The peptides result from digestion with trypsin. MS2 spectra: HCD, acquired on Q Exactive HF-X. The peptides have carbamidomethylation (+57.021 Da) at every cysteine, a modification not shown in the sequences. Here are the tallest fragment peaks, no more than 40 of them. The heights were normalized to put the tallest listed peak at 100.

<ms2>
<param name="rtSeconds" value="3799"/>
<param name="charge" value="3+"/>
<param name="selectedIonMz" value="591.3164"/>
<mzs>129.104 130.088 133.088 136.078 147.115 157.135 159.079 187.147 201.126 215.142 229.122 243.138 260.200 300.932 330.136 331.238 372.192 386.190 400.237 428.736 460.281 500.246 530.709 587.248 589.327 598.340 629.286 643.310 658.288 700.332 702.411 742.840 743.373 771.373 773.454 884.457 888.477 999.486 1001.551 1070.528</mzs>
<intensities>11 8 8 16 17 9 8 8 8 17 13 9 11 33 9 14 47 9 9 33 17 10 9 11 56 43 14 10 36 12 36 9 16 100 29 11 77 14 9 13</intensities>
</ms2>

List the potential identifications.
AGN[Deamidated]REELIDAIEEALK, probable, 90%

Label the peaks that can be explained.
129.104 = y1-H2O+, 130.088 = y1-NH3+, 147.115 = y1+, 201.126 = internal ID-CO, 215.142 = internal EL-CO, 229.122 = internal ID, 243.138 = internal EL, 260.200 = y2+, 330.136 = internal EEA, 331.238 = y3+, 386.190 = b7++, 460.281 = y4+, 500.246 = b9++, 589.327 = y5+, 658.288 = b6+, 702.411 = y6+, 743.373 = a7+, 771.373 = b7+, 773.454 = y7+, 884.457 = b8+, 888.477 = y8+, 999.486 = b9+, 1070.528 = b10+

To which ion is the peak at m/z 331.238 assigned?
m/z 331.238 is due to y3+, that is, the last 3 residues (ALK), charge 1+.

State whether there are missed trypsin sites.
Cleavage was missed after R4, for a total of 1.

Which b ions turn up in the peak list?
b6, b7, b8, b9 and b10.

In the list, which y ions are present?
y1, y2, y3, y4, y5, y6, y7 and y8.